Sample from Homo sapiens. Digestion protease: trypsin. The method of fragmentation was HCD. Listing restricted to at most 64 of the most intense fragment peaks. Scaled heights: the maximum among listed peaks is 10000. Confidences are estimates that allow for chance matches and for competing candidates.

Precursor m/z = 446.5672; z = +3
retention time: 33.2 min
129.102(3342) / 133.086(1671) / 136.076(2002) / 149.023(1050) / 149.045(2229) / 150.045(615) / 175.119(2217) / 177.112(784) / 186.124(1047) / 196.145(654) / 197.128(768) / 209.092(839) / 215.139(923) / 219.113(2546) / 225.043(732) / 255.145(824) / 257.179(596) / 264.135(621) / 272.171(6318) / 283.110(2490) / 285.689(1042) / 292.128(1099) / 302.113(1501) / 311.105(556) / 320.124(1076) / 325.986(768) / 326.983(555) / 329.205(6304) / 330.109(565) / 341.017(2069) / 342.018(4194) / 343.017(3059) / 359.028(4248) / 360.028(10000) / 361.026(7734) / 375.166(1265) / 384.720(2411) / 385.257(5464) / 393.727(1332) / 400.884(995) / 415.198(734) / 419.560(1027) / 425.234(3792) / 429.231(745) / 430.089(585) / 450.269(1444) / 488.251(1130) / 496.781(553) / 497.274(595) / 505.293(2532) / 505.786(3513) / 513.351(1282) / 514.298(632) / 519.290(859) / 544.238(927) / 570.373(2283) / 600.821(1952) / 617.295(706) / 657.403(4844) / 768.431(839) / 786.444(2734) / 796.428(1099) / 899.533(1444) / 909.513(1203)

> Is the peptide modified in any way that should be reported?
Yes (oxidation on M1).

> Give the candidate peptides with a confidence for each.
M[Oxidation]YQLESGKLPR
Certainty: secure
Runners-up: n/a

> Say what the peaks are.
136.076 immonium Y, 175.119 y1, 186.124 int(GK), 255.145 y2-NH3, 257.179 y4(2+), 264.135 int(YQ-CO), 272.171 y2, 283.110 a2, 285.689 y5(2+), 292.128 int(YQ), 311.105 b2, 329.205 y6(2+), 375.166 b3-CH4SO, 384.720 y7-H2O(2+), 385.257 y3, 393.727 y7(2+), 425.234 precursor-CH4SO(3+), 450.269 y8(2+), 488.251 b4-CH4SO, 505.293 y9-H2O(2+), 505.786 y9-NH3(2+), 513.351 y4, 514.298 y9(2+), 570.373 y5, 617.295 b5-CH4SO, 657.403 y6, 768.431 y7-H2O, 786.444 y7, 899.533 y8

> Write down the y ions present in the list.
y1, y2, y3, y4, y5, y6, y7, y8 and y9.

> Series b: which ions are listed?
b2.

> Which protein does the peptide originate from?
TBC1 domain family member 7 (TBC1D7, Q9P0N9), residues 111 to 121.

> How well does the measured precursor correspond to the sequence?
That is an error of -0.9 ppm, since the calculated m/z is 446.5676.